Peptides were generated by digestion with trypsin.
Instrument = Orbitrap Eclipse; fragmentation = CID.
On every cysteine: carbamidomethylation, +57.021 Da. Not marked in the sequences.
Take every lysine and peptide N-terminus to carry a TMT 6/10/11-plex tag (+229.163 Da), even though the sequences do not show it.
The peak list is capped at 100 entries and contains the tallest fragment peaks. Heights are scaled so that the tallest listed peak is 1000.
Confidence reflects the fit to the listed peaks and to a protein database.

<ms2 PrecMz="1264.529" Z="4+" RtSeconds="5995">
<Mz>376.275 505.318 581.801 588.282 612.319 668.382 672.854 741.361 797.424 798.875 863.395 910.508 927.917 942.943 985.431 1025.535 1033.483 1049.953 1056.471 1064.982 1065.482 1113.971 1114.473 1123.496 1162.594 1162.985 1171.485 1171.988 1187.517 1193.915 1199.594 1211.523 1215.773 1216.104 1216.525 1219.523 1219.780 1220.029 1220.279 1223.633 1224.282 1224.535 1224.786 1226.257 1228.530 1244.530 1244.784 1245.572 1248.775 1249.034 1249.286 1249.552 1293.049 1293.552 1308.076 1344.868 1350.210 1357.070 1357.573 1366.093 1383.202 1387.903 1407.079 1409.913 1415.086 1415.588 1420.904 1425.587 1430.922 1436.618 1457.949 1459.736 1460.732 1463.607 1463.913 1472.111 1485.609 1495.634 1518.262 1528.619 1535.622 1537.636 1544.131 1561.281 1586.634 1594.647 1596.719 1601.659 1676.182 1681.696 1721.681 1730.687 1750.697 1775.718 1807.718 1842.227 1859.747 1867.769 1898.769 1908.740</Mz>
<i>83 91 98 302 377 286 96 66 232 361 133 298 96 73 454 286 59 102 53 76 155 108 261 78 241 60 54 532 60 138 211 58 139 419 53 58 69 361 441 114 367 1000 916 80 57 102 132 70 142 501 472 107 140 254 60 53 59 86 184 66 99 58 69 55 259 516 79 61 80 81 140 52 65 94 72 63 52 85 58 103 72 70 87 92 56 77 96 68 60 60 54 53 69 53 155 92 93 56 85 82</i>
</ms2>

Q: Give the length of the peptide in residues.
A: 34 amino acid residues.

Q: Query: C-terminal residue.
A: Lysine, written K.

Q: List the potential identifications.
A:
1. ENDKYDEEDEEDEEDIEEDNMNYM[+15.9949]DS[+79.9663]IHDLEYEK | 0.95

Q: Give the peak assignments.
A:
376.275 → y1
505.318 → y2
581.801 → y7 2+
588.282 → b3
612.319 → b6 2+
668.382 → y3
672.854 → y9-H3PO4 2+
741.361 → b8 2+
797.424 → y4
798.875 → b9 2+
863.395 → b10 2+
910.508 → y5
927.917 → b11 2+
985.431 → b12 2+
1025.535 → y6
1049.953 → b13 2+
1064.982 → y15-H3PO4 2+
1065.482 → y15-H3PO4 2+ 13C
1113.971 → y15 2+
1114.473 → b14 2+
1162.594 → y7
1162.985 → b15-H2O 2+
1171.485 → y16 2+
1171.988 → b15 2+
1219.523 → b16-H2O 2+
1223.633 → b6
1228.530 → b16 2+
1293.049 → b17 2+
1293.552 → b17 2+ 13C
1308.076 → y19-H3PO4 2+
1357.070 → y19 2+
1357.573 → b18 2+
1415.086 → b19 2+
1415.588 → b19 2+ 13C
1459.736 → y10-H3PO4
1460.732 → y10-H3PO4 13C
1472.111 → b20 2+
1528.619 → b21-H2O 2+
1537.636 → b21 2+
1594.647 → b22 2+
1676.182 → b23 2+

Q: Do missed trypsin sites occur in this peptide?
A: It contains 1, located after K4.

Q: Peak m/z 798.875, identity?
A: The signal at m/z 798.875 corresponds to b9 2+, namely the first 9 residues (ENDKYDEED), charge 2+.

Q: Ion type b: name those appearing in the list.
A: b3, b6, b8, b9, b10, b11, b12, b13, b14, b15, b16, b17, b18, b19, b20, b21, b22 and b23.